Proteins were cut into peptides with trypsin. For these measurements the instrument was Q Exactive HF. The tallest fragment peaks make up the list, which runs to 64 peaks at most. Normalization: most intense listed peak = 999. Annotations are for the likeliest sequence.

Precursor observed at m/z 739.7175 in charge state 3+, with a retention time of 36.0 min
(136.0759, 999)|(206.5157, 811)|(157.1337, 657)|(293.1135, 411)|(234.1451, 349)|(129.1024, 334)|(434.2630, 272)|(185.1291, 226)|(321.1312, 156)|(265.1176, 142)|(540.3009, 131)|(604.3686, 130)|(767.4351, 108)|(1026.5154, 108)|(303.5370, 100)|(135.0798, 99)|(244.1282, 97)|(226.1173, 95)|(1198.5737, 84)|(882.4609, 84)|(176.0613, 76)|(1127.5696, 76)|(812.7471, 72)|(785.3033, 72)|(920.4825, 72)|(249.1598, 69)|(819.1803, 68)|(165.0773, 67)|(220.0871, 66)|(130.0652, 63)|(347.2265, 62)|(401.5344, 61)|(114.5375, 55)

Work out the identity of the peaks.
234.1451 (y2 +SK), 347.2265 (y3 +I), 434.2630 (y4 +S), 604.3686 (y6 +GL), 767.4351 (y7 +Y), 882.4609 (y8 +D), 1026.5154 (y10 +GS), 1127.5696 (y11 +T), 185.1291 (b2 +AL), 920.4825 (b8), 129.1024 (y1-H2O), 157.1337 (a2), 244.1282 (internal DK), 265.1176 (internal YE-CO), 293.1135 (internal YE), 136.0759 (Y immonium)

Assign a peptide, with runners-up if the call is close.
ALYEIDKSVATGSDYGLSISK - very strong, 99%

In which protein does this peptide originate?
Uncharacterized protein (PFDSM3638_02810, A0A5C0XNQ3), residues 234 to 254.

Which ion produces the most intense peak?
m/z 136.0759 = Y immonium; the immonium ion of tyrosine.

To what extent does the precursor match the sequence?
The mass error is +4.2 ppm, as the calculated m/z is 739.7144.

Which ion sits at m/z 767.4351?
For m/z 767.4351, the assignment is y7: the last 7 residues (YGLSISK), charge 1+.